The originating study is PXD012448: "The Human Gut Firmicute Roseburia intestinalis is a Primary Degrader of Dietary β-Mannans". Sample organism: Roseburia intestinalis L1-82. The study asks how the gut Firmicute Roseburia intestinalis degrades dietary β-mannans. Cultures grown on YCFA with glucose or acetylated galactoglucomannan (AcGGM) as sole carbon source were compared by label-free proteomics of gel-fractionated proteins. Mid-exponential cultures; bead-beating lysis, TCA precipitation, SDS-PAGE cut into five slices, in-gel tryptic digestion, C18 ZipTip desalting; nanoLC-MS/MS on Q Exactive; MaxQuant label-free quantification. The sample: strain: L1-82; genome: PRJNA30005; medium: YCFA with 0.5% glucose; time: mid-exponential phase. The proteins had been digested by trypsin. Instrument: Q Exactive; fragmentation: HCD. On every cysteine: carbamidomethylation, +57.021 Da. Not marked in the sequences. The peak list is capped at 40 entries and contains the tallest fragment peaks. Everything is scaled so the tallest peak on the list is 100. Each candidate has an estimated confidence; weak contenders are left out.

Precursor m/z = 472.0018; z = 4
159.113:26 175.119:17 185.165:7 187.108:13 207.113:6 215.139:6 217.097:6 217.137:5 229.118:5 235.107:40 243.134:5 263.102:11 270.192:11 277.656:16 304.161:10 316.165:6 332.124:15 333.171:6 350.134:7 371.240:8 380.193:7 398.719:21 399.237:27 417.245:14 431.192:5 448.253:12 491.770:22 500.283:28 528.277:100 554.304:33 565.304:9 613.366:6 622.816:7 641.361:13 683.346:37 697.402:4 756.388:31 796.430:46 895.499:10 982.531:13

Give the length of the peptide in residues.
Number of residues: 15.

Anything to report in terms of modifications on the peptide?
No, nothing to report.

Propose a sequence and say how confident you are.
RLEEIDFSVLEHIER
Reliability: 99%
Next best: none

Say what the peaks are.
159.113 internal SV-28 | 175.119 y_1 | 187.108 internal SV | 207.113 internal FS-28 | 215.139 internal LE-28 | 217.097 internal FS-18 | 229.118 internal ID | 235.107 internal FS | 243.134 internal LE | 263.102 internal DF | 270.192 b_2 | 277.656 y_4^2 | 304.161 y_2 | 332.124 internal DFS-18 | 333.171 y_5-18^2 | 350.134 internal DFS | 371.240 a_3 | 380.193 internal LEH | 398.719 y_6^2 | 399.237 b_3 | 417.245 y_3 | 448.253 y_7^2 | 491.770 y_8^2 | 500.283 a_4 | 528.277 b_4 | 554.304 y_4 | 565.304 y_9^2 | 613.366 a_5 | 622.816 y_10^2 | 641.361 b_5 | 683.346 y_5 | 756.388 b_6 | 796.430 y_6 | 895.499 y_7 | 982.531 y_8

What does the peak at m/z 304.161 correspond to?
The ion y_2 accounts for m/z 304.161: the last 2 residues (ER), charge 1+.

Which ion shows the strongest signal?
The ion b_4 accounts for m/z 528.277: the first 4 residues (RLEE), charge 1+.

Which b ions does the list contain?
b2, b3, b4, b5 and b6.

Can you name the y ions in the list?
y1, y2, y3, y4, y5, y6, y7, y8, y9 and y10.